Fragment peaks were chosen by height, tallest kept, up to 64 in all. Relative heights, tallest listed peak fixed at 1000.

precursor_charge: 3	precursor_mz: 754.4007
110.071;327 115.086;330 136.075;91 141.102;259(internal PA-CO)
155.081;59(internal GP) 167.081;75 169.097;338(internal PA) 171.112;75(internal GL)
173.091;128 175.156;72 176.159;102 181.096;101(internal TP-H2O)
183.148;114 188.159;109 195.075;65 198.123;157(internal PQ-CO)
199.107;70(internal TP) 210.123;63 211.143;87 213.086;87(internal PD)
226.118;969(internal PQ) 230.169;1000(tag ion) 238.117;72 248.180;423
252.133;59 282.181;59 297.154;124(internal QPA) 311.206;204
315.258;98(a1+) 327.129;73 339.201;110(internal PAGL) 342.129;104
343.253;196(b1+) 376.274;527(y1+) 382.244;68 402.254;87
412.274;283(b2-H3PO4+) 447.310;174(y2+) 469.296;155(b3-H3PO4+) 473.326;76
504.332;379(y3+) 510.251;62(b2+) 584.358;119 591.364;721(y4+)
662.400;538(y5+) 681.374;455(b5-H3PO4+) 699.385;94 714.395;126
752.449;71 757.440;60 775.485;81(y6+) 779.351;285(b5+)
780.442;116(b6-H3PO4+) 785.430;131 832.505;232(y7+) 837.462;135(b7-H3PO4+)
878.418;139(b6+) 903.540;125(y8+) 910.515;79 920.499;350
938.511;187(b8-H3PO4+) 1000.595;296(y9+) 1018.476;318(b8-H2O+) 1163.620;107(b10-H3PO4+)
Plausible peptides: {"(tmt)-LS(ph)GPDVGTPQPAGLASGAK(tmt)": "very high"}
Elemental formula: C90[13C]8H164N23[15N]2O33P; Error: -3.0 ppm; Share of listed intensity explained: 70%; Termini: one end was not made by the enzyme; Stretches of unproven order: G3-D5, G7-Q10

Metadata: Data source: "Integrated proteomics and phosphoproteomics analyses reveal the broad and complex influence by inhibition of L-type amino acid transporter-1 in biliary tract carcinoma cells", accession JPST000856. Sample species: Homo sapiens. Experimental condition: strain: KKU-213; material: biliary tract cancer cells; extract: IMAC phosphopeptide enrichment. The digesting enzyme was trypsin. Recorded on Q Exactive.